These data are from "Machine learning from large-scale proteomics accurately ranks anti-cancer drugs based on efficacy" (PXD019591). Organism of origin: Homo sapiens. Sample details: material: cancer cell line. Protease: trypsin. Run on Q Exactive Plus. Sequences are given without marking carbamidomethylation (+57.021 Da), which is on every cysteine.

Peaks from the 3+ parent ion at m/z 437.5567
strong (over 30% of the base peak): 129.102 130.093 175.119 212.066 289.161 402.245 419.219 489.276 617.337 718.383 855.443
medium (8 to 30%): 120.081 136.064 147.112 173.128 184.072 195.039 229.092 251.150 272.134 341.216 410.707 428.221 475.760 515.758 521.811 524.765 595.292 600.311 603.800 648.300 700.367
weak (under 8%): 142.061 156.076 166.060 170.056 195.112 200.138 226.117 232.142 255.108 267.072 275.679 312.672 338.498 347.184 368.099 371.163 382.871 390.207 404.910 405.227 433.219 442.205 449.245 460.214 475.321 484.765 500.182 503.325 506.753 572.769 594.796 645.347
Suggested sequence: NNNLHTQSLNR
Confidence: 99%
Modifications: none
Monoisotopic mass: 1309.6487 Da
Precursor mass error: -0.3 ppm
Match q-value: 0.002
Protein: Dual E2 ubiquitin-conjugating enzyme/E3 ubiquitin-protein ligase BIRC6 (BIRC6, Q9NR09)
Residues: 2205-2215
Neutral mass: 1309.648 Da
Fragment assignments: 175.119 y1, 212.066 b2-NH3, 229.092 b2, 251.150 int. LH, 272.134 y2-NH3, 289.161 y2, 402.245 y3, 419.219 y7-H2O++, 428.221 y7++, 475.760 y8-H2O++, 484.765 y8++, 489.276 y4, 600.311 y5-NH3, 617.337 y5, 700.367 y6-H2O, 718.383 y6, 855.443 y7